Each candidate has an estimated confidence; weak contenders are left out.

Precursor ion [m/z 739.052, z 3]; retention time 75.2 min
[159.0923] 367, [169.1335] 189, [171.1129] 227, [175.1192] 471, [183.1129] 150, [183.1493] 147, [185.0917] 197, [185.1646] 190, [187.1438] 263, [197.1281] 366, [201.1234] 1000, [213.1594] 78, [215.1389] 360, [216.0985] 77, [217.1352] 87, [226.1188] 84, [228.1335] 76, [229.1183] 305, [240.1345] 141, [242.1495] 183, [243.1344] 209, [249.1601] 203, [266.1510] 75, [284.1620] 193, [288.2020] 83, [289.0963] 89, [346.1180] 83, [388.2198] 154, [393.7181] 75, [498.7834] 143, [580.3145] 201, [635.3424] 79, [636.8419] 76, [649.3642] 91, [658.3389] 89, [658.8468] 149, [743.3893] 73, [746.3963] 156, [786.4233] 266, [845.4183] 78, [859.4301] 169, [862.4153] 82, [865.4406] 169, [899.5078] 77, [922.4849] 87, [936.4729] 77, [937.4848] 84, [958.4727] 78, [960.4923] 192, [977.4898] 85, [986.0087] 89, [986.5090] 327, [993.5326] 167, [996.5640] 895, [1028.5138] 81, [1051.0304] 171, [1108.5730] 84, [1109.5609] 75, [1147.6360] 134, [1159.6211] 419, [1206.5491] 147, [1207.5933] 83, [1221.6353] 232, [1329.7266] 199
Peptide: LTSPVMTTYLDTEKIAFER 99%
Monoisotopic mass: 2214.1242 Da; From protein: Ankyrin repeat domain-containing protein (DPMN_010266, A0A9D4N2V2); Protein positions: 100-118; Stretches of unproven order: L1-T2, S3-V5, M6-T7, T8-Y9, T12-K14, I15-A16, F17-E18
Annotated peaks: 175.12 -> y1; 187.14 -> a2; 197.13 -> b2-H2O; 215.14 -> b2; 226.12 -> y3^2; 284.16 -> b3-H2O; 635.34 -> y5; 743.39 -> y12^2; 859.43 -> y14^2; 993.53 -> y8; 1108.57 -> y9; 1221.64 -> y10

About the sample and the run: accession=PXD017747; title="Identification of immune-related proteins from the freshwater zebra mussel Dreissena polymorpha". Species of origin: Dreissena polymorpha. Proteins were subjected to digestion with trypsin. Note that the instrument was Q Exactive HF.